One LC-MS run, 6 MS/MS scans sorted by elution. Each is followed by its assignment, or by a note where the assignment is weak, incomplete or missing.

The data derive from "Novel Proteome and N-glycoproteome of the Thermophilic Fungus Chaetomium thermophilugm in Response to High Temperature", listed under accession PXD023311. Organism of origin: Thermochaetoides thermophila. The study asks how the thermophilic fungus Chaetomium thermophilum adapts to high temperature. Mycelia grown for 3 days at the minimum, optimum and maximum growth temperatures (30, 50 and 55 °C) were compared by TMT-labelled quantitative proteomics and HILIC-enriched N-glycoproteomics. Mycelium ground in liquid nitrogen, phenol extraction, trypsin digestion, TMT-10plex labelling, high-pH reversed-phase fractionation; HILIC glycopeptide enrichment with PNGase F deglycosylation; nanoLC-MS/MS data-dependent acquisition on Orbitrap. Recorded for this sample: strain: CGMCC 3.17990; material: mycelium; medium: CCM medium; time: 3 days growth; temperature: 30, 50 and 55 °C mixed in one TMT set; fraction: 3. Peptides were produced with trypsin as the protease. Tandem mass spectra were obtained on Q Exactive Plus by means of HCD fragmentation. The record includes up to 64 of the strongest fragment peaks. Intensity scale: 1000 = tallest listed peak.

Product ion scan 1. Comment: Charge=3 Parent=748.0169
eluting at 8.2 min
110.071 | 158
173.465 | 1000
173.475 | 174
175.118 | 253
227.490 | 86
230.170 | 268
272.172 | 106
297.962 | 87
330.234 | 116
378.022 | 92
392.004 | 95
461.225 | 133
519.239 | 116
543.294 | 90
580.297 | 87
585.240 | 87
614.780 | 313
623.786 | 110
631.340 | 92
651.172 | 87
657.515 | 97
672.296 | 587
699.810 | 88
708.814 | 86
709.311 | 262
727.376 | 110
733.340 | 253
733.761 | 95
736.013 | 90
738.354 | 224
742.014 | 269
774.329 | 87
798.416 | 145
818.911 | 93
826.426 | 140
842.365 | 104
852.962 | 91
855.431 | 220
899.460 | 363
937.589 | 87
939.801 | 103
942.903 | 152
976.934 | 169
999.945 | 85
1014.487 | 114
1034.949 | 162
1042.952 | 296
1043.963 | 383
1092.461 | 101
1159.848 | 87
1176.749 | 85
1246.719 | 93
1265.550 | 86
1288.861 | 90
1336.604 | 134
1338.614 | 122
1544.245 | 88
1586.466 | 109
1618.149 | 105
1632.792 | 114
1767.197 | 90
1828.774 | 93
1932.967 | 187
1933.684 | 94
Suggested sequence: (+229.16)-QTTHEQHDDTPASPSSPR, carrying a sodium ion in place of a proton (+21.982 Da) at an undetermined site
Confidence: weak
Peak identities:
110.071 | 158 imm H
173.465 | 1000 unassigned
173.475 | 174 unassigned
175.118 | 253 y(1)
227.490 | 86 unassigned
230.170 | 268 intact tag
272.172 | 106 y(2)
297.962 | 87 unassigned
330.234 | 116 a(1)
378.022 | 92 unassigned
392.004 | 95 unassigned
461.225 | 133 unassigned
519.239 | 116 unassigned
543.294 | 90 y(5)
580.297 | 87 unassigned
585.240 | 87 unassigned
614.780 | 313 b(8)++
623.786 | 110 unassigned
631.340 | 92 unassigned
651.172 | 87 unassigned
657.515 | 97 unassigned
672.296 | 587 b(9)++
699.810 | 88 y(13)-H2O++
708.814 | 86 y(13)++
709.311 | 262 unassigned
727.376 | 110 unassigned
733.340 | 253 unassigned
733.761 | 95 unassigned
736.013 | 90 unassigned
738.354 | 224 unassigned
742.014 | 269 precursor-H2O+++
774.329 | 87 unassigned
798.416 | 145 y(8)
818.911 | 93 unassigned
826.426 | 140 b(5)
842.365 | 104 unassigned
852.962 | 91 unassigned
855.431 | 220 unassigned
899.460 | 363 y(9)
937.589 | 87 unassigned
939.801 | 103 unassigned
942.903 | 152 y(17)++
976.934 | 169 b(16)-H2O++
999.945 | 85 unassigned
1014.487 | 114 y(10)
1034.949 | 162 unassigned
1042.952 | 296 unassigned
1043.963 | 383 unassigned
1092.461 | 101 unassigned
1159.848 | 87 unassigned
1176.749 | 85 unassigned
1246.719 | 93 unassigned
1265.550 | 86 unassigned
1288.861 | 90 unassigned
1336.604 | 134 unassigned
1338.614 | 122 unassigned
1544.245 | 88 unassigned
1586.466 | 109 unassigned
1618.149 | 105 unassigned
1632.792 | 114 unassigned
1767.197 | 90 unassigned
1828.774 | 93 unassigned
1932.967 | 187 unassigned
1933.684 | 94 unassigned

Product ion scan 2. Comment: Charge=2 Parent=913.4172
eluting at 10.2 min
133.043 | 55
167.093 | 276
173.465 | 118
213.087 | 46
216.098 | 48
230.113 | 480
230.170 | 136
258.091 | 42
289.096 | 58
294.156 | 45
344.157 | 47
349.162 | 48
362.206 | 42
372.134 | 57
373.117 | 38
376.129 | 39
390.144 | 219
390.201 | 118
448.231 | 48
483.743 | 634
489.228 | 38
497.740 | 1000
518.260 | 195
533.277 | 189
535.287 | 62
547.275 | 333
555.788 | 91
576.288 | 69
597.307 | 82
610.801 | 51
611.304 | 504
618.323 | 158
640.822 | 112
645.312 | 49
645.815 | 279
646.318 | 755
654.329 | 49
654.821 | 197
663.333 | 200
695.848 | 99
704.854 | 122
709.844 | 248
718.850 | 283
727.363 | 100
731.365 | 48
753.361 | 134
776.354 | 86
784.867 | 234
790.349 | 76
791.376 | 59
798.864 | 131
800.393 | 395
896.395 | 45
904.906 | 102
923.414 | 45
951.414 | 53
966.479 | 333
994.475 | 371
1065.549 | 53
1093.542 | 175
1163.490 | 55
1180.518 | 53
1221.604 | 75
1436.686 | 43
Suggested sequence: (+229.16)-C(+57.02)QQPGH(+57.02)VQSQC(+57.02)PN
Confidence: moderate
Peak identities:
133.043 | 55 imm C(cam)
167.093 | 276 unassigned
173.465 | 118 unassigned
213.087 | 46 y(2)-NH3
216.098 | 48 internal QS
230.113 | 480 y(2)
230.170 | 136 intact tag
258.091 | 42 internal C(+57.02)P
289.096 | 58 internal QC(+57.02)
294.156 | 45 internal H(+57.02)V
344.157 | 47 internal QSQ
349.162 | 48 internal PGH(+57.02)
362.206 | 42 a(1)
372.134 | 57 y(3)-H2O
373.117 | 38 y(3)-NH3
376.129 | 39 internal SQC(+57.02)
390.144 | 219 y(3)
390.201 | 118 b(1)
448.231 | 48 internal PGH(+57.02)V
483.743 | 634 unassigned
489.228 | 38 b(6)-NH3++
497.740 | 1000 b(6)++
518.260 | 195 b(2)
533.277 | 189 unassigned
535.287 | 62 unassigned
547.275 | 333 b(7)++
555.788 | 91 unassigned
576.288 | 69 internal PGH(+57.02)VQ
597.307 | 82 unassigned
610.801 | 51 unassigned
611.304 | 504 b(8)++
618.323 | 158 a(3)
640.822 | 112 unassigned
645.312 | 49 unassigned
645.815 | 279 b(9)-H2O++
646.318 | 755 b(3)
654.329 | 49 unassigned
654.821 | 197 b(9)++
663.333 | 200 unassigned
695.848 | 99 unassigned
704.854 | 122 unassigned
709.844 | 248 b(10)-H2O++
718.850 | 283 b(10)++
727.363 | 100 unassigned
731.365 | 48 unassigned
753.361 | 134 unassigned
776.354 | 86 unassigned
784.867 | 234 unassigned
790.349 | 76 b(11)-NH3++
791.376 | 59 unassigned
798.864 | 131 b(11)++
800.393 | 395 b(5)
896.395 | 45 unassigned
904.906 | 102 precursor-NH3++
923.414 | 45 unassigned
951.414 | 53 unassigned
966.479 | 333 a(6)
994.475 | 371 b(6)
1065.549 | 53 a(7)
1093.542 | 175 b(7)
1163.490 | 55 y(10)-NH3
1180.518 | 53 y(10)
1221.604 | 75 b(8)
1436.686 | 43 b(10)

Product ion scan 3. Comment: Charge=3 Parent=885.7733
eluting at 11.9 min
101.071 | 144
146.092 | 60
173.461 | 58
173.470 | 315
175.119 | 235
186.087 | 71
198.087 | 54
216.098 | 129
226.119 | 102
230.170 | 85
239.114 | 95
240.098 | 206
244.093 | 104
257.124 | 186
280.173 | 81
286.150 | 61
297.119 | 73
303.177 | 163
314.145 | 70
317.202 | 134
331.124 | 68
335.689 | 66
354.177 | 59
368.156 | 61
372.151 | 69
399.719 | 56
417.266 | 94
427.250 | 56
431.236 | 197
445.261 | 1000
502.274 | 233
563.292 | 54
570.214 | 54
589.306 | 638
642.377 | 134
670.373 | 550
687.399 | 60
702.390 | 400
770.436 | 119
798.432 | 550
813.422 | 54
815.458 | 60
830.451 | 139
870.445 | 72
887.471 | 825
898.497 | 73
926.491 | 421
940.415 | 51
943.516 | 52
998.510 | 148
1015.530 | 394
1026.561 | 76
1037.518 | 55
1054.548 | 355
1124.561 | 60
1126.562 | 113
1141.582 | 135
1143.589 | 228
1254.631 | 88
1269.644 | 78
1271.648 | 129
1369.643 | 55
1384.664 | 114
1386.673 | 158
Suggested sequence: (+229.16)-SQPQQQQSQDQQQGQLSAQQR
Confidence: very strong
Backbone bonds with an ion: 19 of 20 | Source protein: Mitochondrial respiratory chain complexes assembly protein rca1-like protein (CTHT_0029080, G0S820) | Protein positions: 181-201 | Protein's organism: Chaetomium thermophilum
Peak identities:
101.071 | 144 imm Q
146.092 | 60 unassigned
173.461 | 58 unassigned
173.470 | 315 unassigned
175.119 | 235 y(1)
186.087 | 71 internal QG
198.087 | 54 internal QS-H2O
216.098 | 129 internal QS
226.119 | 102 internal QP
230.170 | 85 intact tag
239.114 | 95 unassigned
240.098 | 206 unassigned
244.093 | 104 internal QD
257.124 | 186 internal QQ
280.173 | 81 unassigned
286.150 | 61 y(2)-NH3
297.119 | 73 unassigned
303.177 | 163 y(2)
314.145 | 70 internal QQG
317.202 | 134 b(1)
331.124 | 68 internal SQD
335.689 | 66 unassigned
354.177 | 59 internal QPQ
368.156 | 61 unassigned
372.151 | 69 internal QDQ
399.719 | 56 unassigned
417.266 | 94 a(2)
427.250 | 56 b(2)-H2O
431.236 | 197 y(3)
445.261 | 1000 b(2)
502.274 | 233 y(4)
563.292 | 54 y(10)-H2O++
570.214 | 54 unassigned
589.306 | 638 y(5)
642.377 | 134 a(4)
670.373 | 550 b(4)
687.399 | 60 unassigned
702.390 | 400 y(6)
770.436 | 119 a(5)
798.432 | 550 b(5)
813.422 | 54 y(7)-NH3
815.458 | 60 unassigned
830.451 | 139 y(7)
870.445 | 72 y(8)-NH3
887.471 | 825 y(8)
898.497 | 73 a(6)
926.491 | 421 b(6)
940.415 | 51 unassigned
943.516 | 52 unassigned
998.510 | 148 y(9)-NH3
1015.530 | 394 y(9)
1026.561 | 76 unassigned
1037.518 | 55 b(7)-NH3
1054.548 | 355 b(7)
1124.561 | 60 b(8)-NH3
1126.562 | 113 y(10)-NH3
1141.582 | 135 b(8)
1143.589 | 228 y(10)
1254.631 | 88 y(11)-NH3
1269.644 | 78 b(9)
1271.648 | 129 y(11)
1369.643 | 55 y(12)-NH3
1384.664 | 114 b(10)
1386.673 | 158 y(12)

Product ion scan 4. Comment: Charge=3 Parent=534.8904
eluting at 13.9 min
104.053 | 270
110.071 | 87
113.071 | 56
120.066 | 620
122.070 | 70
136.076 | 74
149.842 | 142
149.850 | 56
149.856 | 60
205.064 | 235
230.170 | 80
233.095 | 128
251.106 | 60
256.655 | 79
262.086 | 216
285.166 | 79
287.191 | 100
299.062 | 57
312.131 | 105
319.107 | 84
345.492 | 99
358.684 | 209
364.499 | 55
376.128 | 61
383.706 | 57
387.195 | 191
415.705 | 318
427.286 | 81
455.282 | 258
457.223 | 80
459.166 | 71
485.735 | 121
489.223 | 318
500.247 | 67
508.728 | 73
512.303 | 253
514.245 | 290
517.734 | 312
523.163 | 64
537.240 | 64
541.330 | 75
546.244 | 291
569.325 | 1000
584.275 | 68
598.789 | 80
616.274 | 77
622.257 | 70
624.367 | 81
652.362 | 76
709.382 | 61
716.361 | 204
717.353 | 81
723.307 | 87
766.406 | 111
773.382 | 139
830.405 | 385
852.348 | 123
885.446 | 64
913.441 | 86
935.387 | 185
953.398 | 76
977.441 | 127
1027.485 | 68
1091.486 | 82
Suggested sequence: (+229.16)-GPAGGM(+15.99)GGMGGMGGMM as its M+2 isotope
Confidence: strong
Backbone bonds with an ion: 7 of 15 | Source protein: Mitochondrial heat shock protein 60-like protein (CTHT_0006080, G0RYB3) | Protein positions: 560-575 | Protein's organism: Chaetomium thermophilum
Peak identities:
104.053 | 270 imm M
110.071 | 87 unassigned
113.071 | 56 unassigned
120.066 | 620 unassigned
122.070 | 70 unassigned
136.076 | 74 unassigned
149.842 | 142 unassigned
149.850 | 56 unassigned
149.856 | 60 unassigned
205.064 | 235 unassigned
230.170 | 80 intact tag
233.095 | 128 unassigned
251.106 | 60 unassigned
256.655 | 79 unassigned
262.086 | 216 internal GGM(+15.99)
285.166 | 79 unassigned
287.191 | 100 b(1)
299.062 | 57 unassigned
312.131 | 105 unassigned
319.107 | 84 internal GGM(+15.99)G
345.492 | 99 unassigned
358.684 | 209 unassigned
364.499 | 55 unassigned
376.128 | 61 unassigned
383.706 | 57 unassigned
387.195 | 191 unassigned
415.705 | 318 unassigned
427.286 | 81 a(3)
455.282 | 258 b(3)
457.223 | 80 unassigned
459.166 | 71 unassigned
485.735 | 121 unassigned
489.223 | 318 unassigned
500.247 | 67 unassigned
508.728 | 73 unassigned
512.303 | 253 b(4)
514.245 | 290 unassigned
517.734 | 312 unassigned
523.163 | 64 unassigned
537.240 | 64 unassigned
541.330 | 75 a(5)
546.244 | 291 unassigned
569.325 | 1000 b(5)
584.275 | 68 unassigned
598.789 | 80 unassigned
616.274 | 77 unassigned
622.257 | 70 unassigned
624.367 | 81 unassigned
652.362 | 76 b(6)-CH4SO
709.382 | 61 b(7)-CH4SO
716.361 | 204 b(6)
717.353 | 81 unassigned
723.307 | 87 unassigned
766.406 | 111 b(8)-CH4SO
773.382 | 139 b(7)
830.405 | 385 b(8)
852.348 | 123 unassigned
885.446 | 64 unassigned
913.441 | 86 unassigned
935.387 | 185 unassigned
953.398 | 76 unassigned
977.441 | 127 unassigned
1027.485 | 68 unassigned
1091.486 | 82 unassigned

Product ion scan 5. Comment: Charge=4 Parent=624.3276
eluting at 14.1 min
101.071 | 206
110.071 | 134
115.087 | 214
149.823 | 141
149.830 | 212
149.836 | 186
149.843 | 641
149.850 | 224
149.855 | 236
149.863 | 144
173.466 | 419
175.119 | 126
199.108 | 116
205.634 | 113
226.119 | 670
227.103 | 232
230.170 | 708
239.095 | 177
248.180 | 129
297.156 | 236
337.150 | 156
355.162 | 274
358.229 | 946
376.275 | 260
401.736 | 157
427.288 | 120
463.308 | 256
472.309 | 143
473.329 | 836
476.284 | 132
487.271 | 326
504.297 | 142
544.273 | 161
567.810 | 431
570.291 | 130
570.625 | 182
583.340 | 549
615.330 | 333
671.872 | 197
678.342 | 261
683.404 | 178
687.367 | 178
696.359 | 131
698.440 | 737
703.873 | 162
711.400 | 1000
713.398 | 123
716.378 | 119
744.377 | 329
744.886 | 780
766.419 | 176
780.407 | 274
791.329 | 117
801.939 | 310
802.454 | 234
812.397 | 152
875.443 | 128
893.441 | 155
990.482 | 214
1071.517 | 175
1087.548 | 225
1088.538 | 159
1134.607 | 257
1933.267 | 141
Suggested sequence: (+229.16)-QEQEM(+15.99)ASK(+229.16)PPSQSDITSR as its M+1 isotope
Confidence: very strong
Backbone bonds with an ion: 12 of 17 | Source protein: Uncharacterized protein (CTHT_0046390, G0S9M1) | Protein positions: 151-168 | Protein's organism: Chaetomium thermophilum
Peak identities:
101.071 | 206 imm Q
110.071 | 134 unassigned
115.087 | 214 unassigned
149.823 | 141 unassigned
149.830 | 212 unassigned
149.836 | 186 unassigned
149.843 | 641 unassigned
149.850 | 224 unassigned
149.855 | 236 unassigned
149.863 | 144 unassigned
173.466 | 419 unassigned
175.119 | 126 y(1)
199.108 | 116 unassigned
205.634 | 113 unassigned
226.119 | 670 unassigned
227.103 | 232 unassigned
230.170 | 708 intact tag
239.095 | 177 unassigned
248.180 | 129 unassigned
297.156 | 236 unassigned
337.150 | 156 unassigned
355.162 | 274 unassigned
358.229 | 946 b(1)
376.275 | 260 unassigned
401.736 | 157 unassigned
427.288 | 120 unassigned
463.308 | 256 unassigned
472.309 | 143 unassigned
473.329 | 836 unassigned
476.284 | 132 y(4)
487.271 | 326 b(2)
504.297 | 142 unassigned
544.273 | 161 y(10)++
567.810 | 431 unassigned
570.291 | 130 unassigned
570.625 | 182 unassigned
583.340 | 549 unassigned
615.330 | 333 b(3)
671.872 | 197 unassigned
678.342 | 261 y(6)
683.404 | 178 unassigned
687.367 | 178 unassigned
696.359 | 131 unassigned
698.440 | 737 unassigned
703.873 | 162 b(8)++
711.400 | 1000 unassigned
713.398 | 123 unassigned
716.378 | 119 a(4)
744.377 | 329 b(4)
744.886 | 780 unassigned
766.419 | 176 y(12)++
780.407 | 274 unassigned
791.329 | 117 unassigned
801.939 | 310 y(13)++
802.454 | 234 unassigned
812.397 | 152 unassigned
875.443 | 128 unassigned
893.441 | 155 y(8)
990.482 | 214 y(9)
1071.517 | 175 unassigned
1087.548 | 225 y(10)
1088.538 | 159 unassigned
1134.607 | 257 unassigned
1933.267 | 141 unassigned

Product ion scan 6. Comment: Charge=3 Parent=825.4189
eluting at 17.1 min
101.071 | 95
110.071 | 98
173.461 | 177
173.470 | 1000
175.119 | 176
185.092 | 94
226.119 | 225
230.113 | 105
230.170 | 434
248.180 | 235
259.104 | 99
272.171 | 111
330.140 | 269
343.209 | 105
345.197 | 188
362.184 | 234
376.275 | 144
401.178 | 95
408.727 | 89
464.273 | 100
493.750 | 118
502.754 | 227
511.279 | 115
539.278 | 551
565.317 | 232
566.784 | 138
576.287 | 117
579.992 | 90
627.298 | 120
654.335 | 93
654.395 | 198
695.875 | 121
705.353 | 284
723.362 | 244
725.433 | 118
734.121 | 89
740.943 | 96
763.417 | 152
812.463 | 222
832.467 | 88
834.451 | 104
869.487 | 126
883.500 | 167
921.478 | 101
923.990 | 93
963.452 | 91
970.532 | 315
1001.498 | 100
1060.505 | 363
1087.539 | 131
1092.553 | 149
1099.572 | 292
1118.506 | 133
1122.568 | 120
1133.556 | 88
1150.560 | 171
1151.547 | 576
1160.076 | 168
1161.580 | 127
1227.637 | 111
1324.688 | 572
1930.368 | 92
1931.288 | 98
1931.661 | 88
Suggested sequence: (+229.16)-N(+0.98)GHPSPTTQPQESASAPTLPAR
Confidence: very strong
Backbone bonds with an ion: 13 of 21 | Source protein: Transglutaminase-like domain-containing protein (CTHT_0030220, G0S3Q2) | Protein positions: 253-274 | Protein's organism: Chaetomium thermophilum
Peak identities:
101.071 | 95 imm Q
110.071 | 98 imm H
173.461 | 177 unassigned
173.470 | 1000 unassigned
175.119 | 176 y(1)
185.092 | 94 internal PS
226.119 | 225 internal QP
230.113 | 105 internal TQ
230.170 | 434 intact tag
248.180 | 235 unassigned
259.104 | 99 unassigned
272.171 | 111 unassigned
330.140 | 269 unassigned
343.209 | 105 y(3)
345.197 | 188 b(1)
362.184 | 234 b(5)++
376.275 | 144 unassigned
401.178 | 95 unassigned
408.727 | 89 unassigned
464.273 | 100 unassigned
493.750 | 118 unassigned
502.754 | 227 b(8)-H2O++
511.279 | 115 a(3)
539.278 | 551 b(3)
565.317 | 232 unassigned
566.784 | 138 b(9)-H2O++
576.287 | 117 unassigned
579.992 | 90 unassigned
627.298 | 120 unassigned
654.335 | 93 y(13)-NH3++
654.395 | 198 y(6)
695.875 | 121 unassigned
705.353 | 284 b(5)-H2O
723.362 | 244 b(5)
725.433 | 118 y(7)
734.121 | 89 unassigned
740.943 | 96 unassigned
763.417 | 152 unassigned
812.463 | 222 y(8)
832.467 | 88 unassigned
834.451 | 104 unassigned
869.487 | 126 unassigned
883.500 | 167 y(9)
921.478 | 101 unassigned
923.990 | 93 unassigned
963.452 | 91 unassigned
970.532 | 315 y(10)
1001.498 | 100 unassigned
1060.505 | 363 unassigned
1087.539 | 131 unassigned
1092.553 | 149 unassigned
1099.572 | 292 y(11)
1118.506 | 133 unassigned
1122.568 | 120 a(9)
1133.556 | 88 unassigned
1150.560 | 171 b(9)
1151.547 | 576 unassigned
1160.076 | 168 unassigned
1161.580 | 127 unassigned
1227.637 | 111 y(12)
1324.688 | 572 y(13)
1930.368 | 92 unassigned
1931.288 | 98 unassigned
1931.661 | 88 unassigned